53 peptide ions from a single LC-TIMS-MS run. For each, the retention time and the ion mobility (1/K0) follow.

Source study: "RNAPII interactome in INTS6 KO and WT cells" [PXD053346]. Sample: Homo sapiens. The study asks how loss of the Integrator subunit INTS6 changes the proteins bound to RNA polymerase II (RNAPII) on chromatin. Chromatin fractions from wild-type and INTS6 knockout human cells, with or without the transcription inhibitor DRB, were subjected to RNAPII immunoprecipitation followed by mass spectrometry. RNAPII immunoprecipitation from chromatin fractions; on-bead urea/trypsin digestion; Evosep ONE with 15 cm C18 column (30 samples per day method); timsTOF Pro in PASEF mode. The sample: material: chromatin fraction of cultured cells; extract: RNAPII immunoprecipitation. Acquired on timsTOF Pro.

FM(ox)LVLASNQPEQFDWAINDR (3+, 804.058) RT 40.6 min; 1/K0 = 0.928
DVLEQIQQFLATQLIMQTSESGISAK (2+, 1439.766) RT 43.0 min; 1/K0 = 1.387
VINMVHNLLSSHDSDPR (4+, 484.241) RT 23.8 min; 1/K0 = 0.816
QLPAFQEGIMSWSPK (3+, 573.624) RT 36.8 min; 1/K0 = 0.888
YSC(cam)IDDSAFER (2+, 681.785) RT 19.8 min; 1/K0 = 0.931
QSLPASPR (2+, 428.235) RT 10.6 min; 1/K0 = 0.782
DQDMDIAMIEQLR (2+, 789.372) RT 36.1 min; 1/K0 = 1.008
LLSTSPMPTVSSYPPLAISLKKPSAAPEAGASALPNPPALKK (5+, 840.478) RT 32.2 min; 1/K0 = 1.084
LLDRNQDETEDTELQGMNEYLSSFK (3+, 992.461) RT 34.8 min; 1/K0 = 1.001
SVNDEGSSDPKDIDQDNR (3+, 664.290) RT 9.4 min; 1/K0 = 0.830
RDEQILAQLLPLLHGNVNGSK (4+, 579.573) RT 39.3 min; 1/K0 = 0.855
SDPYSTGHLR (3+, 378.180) RT 10.1 min; 1/K0 = 0.715
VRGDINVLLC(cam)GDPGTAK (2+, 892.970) RT 24.1 min; 1/K0 = 1.064
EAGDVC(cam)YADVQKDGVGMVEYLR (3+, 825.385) RT 31.2 min; 1/K0 = 0.942
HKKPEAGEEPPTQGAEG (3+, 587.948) RT 6.3 min; 1/K0 = 0.769
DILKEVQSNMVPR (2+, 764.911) RT 29.0 min; 1/K0 = 1.016
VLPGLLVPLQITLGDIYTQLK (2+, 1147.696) RT 43.0 min; 1/K0 = 1.311
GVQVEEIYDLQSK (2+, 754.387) RT 26.7 min; 1/K0 = 0.986
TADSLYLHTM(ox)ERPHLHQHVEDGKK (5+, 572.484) RT 11.3 min; 1/K0 = 0.822
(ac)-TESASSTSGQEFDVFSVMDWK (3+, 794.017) RT 42.9 min; 1/K0 = 1.019
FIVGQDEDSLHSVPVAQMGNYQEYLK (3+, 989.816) RT 33.9 min; 1/K0 = 1.025
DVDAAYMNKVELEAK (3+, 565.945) RT 23.1 min; 1/K0 = 0.825
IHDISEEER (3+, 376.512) RT 8.3 min; 1/K0 = 0.668
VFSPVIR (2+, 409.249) RT 20.9 min; 1/K0 = 0.765
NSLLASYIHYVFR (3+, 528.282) RT 41.0 min; 1/K0 = 0.815
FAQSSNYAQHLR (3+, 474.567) RT 13.0 min; 1/K0 = 0.774
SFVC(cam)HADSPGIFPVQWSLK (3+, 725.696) RT 35.7 min; 1/K0 = 0.893
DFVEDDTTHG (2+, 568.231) RT 14.2 min; 1/K0 = 0.855
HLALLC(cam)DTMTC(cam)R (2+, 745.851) RT 23.1 min; 1/K0 = 1.000
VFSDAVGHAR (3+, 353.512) RT 10.8 min; 1/K0 = 0.711
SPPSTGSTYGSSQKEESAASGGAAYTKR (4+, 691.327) RT 11.0 min; 1/K0 = 0.947
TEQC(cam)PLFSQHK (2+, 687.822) RT 14.2 min; 1/K0 = 0.912
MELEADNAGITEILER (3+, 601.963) RT 35.1 min; 1/K0 = 0.856
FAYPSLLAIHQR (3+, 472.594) RT 29.4 min; 1/K0 = 0.803
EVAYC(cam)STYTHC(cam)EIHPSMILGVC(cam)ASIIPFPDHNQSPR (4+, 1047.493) RT 34.8 min; 1/K0 = 0.991
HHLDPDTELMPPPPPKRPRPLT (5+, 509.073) RT 17.8 min; 1/K0 = 0.833
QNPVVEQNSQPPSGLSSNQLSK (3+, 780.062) RT 18.7 min; 1/K0 = 0.943
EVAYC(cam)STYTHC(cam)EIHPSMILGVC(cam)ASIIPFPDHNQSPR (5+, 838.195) RT 34.8 min; 1/K0 = 1.080
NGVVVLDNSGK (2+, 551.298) RT 16.0 min; 1/K0 = 0.860
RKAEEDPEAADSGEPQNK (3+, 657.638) RT 5.9 min; 1/K0 = 0.819
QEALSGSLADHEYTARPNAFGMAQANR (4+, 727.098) RT 22.8 min; 1/K0 = 0.934
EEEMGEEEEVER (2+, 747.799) RT 12.8 min; 1/K0 = 0.952
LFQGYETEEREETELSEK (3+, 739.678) RT 21.1 min; 1/K0 = 0.875
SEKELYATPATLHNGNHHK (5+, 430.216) RT 9.4 min; 1/K0 = 0.756
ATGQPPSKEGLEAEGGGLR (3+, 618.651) RT 14.2 min; 1/K0 = 0.876
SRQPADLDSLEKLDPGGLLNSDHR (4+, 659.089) RT 29.3 min; 1/K0 = 0.929
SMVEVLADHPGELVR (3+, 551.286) RT 27.6 min; 1/K0 = 0.860
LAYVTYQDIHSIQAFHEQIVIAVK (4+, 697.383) RT 34.9 min; 1/K0 = 0.975
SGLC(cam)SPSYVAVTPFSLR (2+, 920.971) RT 35.0 min; 1/K0 = 1.102
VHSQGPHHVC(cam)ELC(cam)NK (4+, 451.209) RT 6.2 min; 1/K0 = 0.763
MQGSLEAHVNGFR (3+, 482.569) RT 17.8 min; 1/K0 = 0.831
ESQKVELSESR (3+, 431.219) RT 8.7 min; 1/K0 = 0.746
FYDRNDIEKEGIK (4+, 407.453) RT 14.7 min; 1/K0 = 0.746